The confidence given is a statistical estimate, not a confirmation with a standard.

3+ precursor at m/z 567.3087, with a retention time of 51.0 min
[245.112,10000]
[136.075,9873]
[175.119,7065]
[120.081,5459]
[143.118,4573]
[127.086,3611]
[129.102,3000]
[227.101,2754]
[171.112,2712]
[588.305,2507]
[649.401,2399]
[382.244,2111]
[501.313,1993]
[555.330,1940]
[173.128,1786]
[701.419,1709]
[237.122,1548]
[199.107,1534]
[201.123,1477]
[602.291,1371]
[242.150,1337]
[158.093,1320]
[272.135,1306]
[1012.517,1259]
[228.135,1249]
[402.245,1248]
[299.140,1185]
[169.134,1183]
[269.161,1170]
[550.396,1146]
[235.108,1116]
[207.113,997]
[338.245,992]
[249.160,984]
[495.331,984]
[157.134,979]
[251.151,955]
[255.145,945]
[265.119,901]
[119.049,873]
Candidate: GLGLAYLSSHIANVER
Confidence: 70%
Other candidates: none of these (confidence 30%)
Precursor neutral mass: 1698.904 Da
Interpreted peaks:
- 136.075: imm Y
- 143.118: a2
- 158.093: y1-NH3
- 171.112: b2
- 175.119: y1
- 228.135: b3
- 242.150: GLA internal
- 588.305: y5
- 1012.517: y9

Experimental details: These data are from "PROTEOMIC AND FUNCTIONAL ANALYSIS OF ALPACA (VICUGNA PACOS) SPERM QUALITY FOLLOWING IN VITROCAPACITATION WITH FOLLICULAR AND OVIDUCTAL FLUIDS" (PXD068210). Sample organism: Vicugna pacos. Proteolysis: trypsin. Acquired on Q Exactive with HCD.